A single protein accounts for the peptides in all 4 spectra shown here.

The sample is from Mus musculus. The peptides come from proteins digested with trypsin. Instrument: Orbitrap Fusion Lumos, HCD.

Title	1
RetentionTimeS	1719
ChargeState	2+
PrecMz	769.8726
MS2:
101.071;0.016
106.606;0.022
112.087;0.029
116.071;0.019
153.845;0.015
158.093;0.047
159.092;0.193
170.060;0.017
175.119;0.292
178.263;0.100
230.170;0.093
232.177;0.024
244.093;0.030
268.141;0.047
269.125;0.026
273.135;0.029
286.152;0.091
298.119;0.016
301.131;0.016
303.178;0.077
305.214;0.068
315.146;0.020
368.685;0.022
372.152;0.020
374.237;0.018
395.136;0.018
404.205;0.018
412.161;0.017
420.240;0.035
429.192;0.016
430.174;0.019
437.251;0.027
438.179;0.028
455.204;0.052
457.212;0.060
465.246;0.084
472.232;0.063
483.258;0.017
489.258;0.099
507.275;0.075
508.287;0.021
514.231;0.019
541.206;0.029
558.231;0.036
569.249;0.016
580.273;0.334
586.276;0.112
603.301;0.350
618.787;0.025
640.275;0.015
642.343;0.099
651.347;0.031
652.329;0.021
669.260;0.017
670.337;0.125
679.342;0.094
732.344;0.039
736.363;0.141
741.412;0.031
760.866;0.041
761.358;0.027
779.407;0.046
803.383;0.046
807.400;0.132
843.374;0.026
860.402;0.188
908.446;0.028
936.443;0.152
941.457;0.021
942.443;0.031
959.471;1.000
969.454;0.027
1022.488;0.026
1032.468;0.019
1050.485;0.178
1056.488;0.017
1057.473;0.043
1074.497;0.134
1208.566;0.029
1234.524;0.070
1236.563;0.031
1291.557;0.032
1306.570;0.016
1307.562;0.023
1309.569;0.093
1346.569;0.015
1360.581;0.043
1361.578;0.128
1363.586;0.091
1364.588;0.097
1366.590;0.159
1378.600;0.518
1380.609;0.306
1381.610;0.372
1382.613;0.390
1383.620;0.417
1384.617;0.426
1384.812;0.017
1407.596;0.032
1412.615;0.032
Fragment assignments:
  175.119 y1 +R
  303.178 y2 +Q
  489.258 y3 +W
  603.301 y4 +N
  732.344 y5 +E
  803.383 y6 +A
  860.402 y7 +G
  959.471 y8 +V
  1074.497 y9 +D
  465.246 b1 +[TMTpro]-C[Carbamidomethyl]
  580.273 b2 +D
  679.342 b3 +V
  736.363 b4 +G
  807.400 b5 +A
  936.443 b6 +E
  1050.485 b7 +N
  1236.563 b8 +W
  158.093 y1-NH3
  286.152 y2-NH3
  472.232 y3-NH3
  586.276 y4-NH3
  843.374 y7-NH3
  941.457 y8-H2O
  942.443 y8-NH3
  1056.488 y9-H2O
  1057.473 y9-NH3
  1032.468 b7-H2O
  437.251 a1
  651.347 a3
  779.407 a5
  908.446 a6
  1022.488 a7
  1208.566 a8
  760.866 parent-H2O^2+
  761.358 parent-NH3^2+
  244.093 internal EN
  273.135 internal NW-CO
  301.131 internal NW
  315.146 internal WQ
  372.152 internal GAEN
  412.161 internal ENW-H2O
  429.192 internal NWQ
  430.174 internal ENW
  558.231 internal ENWQ
  101.071 imm(Q)
  112.087 imm(R-NH3)
  159.092 imm(W)
  305.214 whole tag
Peptide call: [TMTpro]-C[Carbamidomethyl]DVGAENWQR
Certainty: very high

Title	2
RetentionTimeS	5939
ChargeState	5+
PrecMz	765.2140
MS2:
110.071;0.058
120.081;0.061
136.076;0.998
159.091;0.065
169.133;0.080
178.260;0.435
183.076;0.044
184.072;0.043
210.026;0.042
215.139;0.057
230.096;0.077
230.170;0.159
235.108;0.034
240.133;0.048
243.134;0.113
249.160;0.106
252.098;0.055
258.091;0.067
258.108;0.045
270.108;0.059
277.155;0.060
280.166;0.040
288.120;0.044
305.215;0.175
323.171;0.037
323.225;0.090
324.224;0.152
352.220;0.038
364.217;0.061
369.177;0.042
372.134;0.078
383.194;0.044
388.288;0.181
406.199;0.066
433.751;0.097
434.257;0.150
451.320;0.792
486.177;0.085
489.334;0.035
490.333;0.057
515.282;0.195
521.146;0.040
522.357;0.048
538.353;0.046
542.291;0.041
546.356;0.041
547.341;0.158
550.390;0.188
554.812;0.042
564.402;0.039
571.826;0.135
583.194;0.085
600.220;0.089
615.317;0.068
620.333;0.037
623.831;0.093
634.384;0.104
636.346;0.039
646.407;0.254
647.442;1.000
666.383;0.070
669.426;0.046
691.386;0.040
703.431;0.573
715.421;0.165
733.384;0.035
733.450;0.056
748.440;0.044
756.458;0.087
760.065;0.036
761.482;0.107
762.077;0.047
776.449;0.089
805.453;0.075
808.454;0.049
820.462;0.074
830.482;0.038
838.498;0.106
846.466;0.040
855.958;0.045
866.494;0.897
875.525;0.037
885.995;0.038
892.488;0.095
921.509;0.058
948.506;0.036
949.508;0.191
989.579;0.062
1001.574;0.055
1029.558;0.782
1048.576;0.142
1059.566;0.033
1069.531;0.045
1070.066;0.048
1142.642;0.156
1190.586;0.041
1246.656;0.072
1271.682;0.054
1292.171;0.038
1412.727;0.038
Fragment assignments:
  451.320 y1 +K[TMTpro]
  550.390 y2 +V
  647.442 y3 +P
  324.224 y3^2+
  761.482 y4 +N
  875.525 y5 +N
  989.579 y6 +N
  1246.656 y8 +PC[Carbamidomethyl]
  623.831 y8^2+
  434.257 b1 +[TMTpro]-E
  547.341 b2 +L
  646.407 b3 +V
  703.431 b4 +G
  866.494 b5 +Y
  1029.558 b6 +Y
  1142.642 b7 +I
  1271.682 b8 +E
  615.317 y8-NH3^2+
  838.498 a5
  215.139 internal IE-CO
  230.096 internal PC[Carbamidomethyl]-CO
  243.134 internal IE
  249.160 internal YI-CO
  258.091 internal PC[Carbamidomethyl]
  270.108 internal EAS-H2O
  277.155 internal YI
  288.120 internal EAS
  372.134 internal PC[Carbamidomethyl]N
  406.199 internal YIE
  486.177 internal PC[Carbamidomethyl]NN
  490.333 internal GK[TMTpro]
  600.220 internal PC[Carbamidomethyl]NNN
  634.384 internal GSGK[TMTpro]
  805.453 internal GK[TMTpro]WE
  136.076 imm(Y)
  159.091 imm(W)
  305.215 whole tag
Peptide call: [TMTpro]-ELVGYYIEASVVGSGK[TMTpro]WEPC[Carbamidomethyl]NNNPVK[TMTpro]
Certainty: very high

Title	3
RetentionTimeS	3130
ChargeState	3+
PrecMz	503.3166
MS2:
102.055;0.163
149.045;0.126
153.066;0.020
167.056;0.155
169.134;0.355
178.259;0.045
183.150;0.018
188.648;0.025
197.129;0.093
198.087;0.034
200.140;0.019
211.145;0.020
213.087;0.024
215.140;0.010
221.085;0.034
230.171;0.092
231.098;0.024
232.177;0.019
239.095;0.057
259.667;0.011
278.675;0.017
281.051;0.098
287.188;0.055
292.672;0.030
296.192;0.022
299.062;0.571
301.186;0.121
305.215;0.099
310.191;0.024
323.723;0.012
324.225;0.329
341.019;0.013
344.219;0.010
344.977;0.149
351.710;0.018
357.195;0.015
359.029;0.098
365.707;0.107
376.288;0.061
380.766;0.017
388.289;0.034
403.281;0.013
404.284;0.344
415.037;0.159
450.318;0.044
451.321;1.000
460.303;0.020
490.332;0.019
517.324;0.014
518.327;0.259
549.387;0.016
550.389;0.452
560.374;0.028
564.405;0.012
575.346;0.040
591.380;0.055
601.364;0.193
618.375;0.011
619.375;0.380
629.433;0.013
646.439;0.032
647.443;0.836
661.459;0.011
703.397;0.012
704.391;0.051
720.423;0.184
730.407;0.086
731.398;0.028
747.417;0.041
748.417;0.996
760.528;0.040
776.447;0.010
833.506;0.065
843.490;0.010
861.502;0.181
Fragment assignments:
  451.321 y1 +K[TMTpro]
  550.389 y2 +V
  647.443 y3 +P
  324.225 y3^2+
  760.528 y4 +L
  380.766 y4^2+
  404.284 b1 +[TMTpro]-V
  518.327 b2 +N
  619.375 b3 +T
  748.417 b4 +E
  861.502 b5 +L
  629.433 y3-H2O
  601.364 b3-H2O
  730.407 b4-H2O
  731.398 b4-NH3
  843.490 b5-H2O
  376.288 a1
  490.332 a2
  591.380 a3
  720.423 a4
  833.506 a5
  169.134 internal PV-CO
  183.150 internal LP-CO
  197.129 internal PV
  211.145 internal LP
  213.087 internal TE-H2O
  231.098 internal TE
  102.055 imm(E)
  305.215 whole tag
Peptide call: [TMTpro]-VNTELPVK[TMTpro]
Certainty: very high

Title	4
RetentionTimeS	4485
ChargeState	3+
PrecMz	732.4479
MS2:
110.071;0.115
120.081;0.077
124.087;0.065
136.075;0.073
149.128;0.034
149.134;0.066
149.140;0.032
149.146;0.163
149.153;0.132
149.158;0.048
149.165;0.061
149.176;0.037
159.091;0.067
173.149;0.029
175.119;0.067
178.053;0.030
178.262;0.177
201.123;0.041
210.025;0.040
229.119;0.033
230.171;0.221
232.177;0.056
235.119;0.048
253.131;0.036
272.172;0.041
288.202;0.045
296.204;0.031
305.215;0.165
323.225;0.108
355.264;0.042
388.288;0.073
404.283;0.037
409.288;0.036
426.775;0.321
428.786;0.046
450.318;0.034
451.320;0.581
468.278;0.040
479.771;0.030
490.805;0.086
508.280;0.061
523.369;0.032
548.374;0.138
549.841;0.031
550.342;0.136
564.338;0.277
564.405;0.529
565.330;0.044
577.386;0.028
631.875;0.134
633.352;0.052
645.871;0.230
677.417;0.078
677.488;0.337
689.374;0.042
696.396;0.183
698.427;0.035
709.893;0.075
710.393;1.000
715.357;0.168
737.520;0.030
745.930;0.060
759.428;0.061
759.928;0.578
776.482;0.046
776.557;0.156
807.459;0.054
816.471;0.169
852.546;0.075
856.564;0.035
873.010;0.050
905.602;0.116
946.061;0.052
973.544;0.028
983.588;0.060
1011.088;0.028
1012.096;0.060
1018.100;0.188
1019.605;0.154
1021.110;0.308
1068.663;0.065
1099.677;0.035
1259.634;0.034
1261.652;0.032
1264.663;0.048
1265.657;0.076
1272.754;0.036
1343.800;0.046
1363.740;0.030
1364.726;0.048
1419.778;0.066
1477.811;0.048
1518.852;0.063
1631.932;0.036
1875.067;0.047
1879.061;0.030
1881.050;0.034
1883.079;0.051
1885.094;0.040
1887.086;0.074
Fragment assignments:
  451.320 y1 +K[TMTpro]
  564.405 y2 +L
  677.488 y3 +I
  776.557 y4 +V
  905.602 y5 +E
  1068.663 y6 +Y
  1272.754 y8 +GF
  1343.800 y9 +A
  737.520 b1 +[TMTpro]-K[TMTpro]
  852.546 b2 +D
  426.775 b2^2+
  490.805 b4^2+ +AG
  564.338 b5^2+ +F
  645.871 b6^2+ +Y
  1419.778 b7 +E
  710.393 b7^2+
  1518.852 b8 +V
  759.928 b8^2+
  1631.932 b9 +I
  816.471 b9^2+
  873.010 b10^2+ +L
  807.459 b9-H2O^2+
  201.123 internal EV-CO
  229.119 internal EV
  120.081 imm(F)
  136.075 imm(Y)
  305.215 whole tag
Peptide call: [TMTpro]-K[TMTpro]DAGFYEVILK[TMTpro]
Certainty: very high

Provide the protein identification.
Myomesin-1 (Myom1, Q62234).